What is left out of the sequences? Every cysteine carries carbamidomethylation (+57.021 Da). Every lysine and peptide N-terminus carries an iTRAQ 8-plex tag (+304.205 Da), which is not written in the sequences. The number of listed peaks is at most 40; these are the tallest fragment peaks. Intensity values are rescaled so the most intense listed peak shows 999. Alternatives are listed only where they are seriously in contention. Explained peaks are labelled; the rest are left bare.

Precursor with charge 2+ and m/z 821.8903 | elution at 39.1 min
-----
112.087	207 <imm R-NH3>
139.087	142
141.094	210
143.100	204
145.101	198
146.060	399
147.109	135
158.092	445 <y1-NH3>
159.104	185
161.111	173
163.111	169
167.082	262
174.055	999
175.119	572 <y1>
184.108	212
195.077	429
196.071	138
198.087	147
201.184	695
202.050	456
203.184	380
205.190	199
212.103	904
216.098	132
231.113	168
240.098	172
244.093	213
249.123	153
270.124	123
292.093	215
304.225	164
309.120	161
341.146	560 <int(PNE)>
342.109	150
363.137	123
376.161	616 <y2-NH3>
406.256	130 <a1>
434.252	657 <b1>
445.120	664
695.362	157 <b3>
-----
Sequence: EFNPNEQSW[+31.9898]R
Assignment confidence: 40%
Precursor neutral mass: 1641.766 Da

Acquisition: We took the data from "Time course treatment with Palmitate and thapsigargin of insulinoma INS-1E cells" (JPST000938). Taxon: Rattus rattus. Sample conditions: material: INS-1E insulinoma cells; strain: INS-1E. Protease for the digest: trypsin. Fragmentation by HCD; spectra measured on LTQ Orbitrap Velos.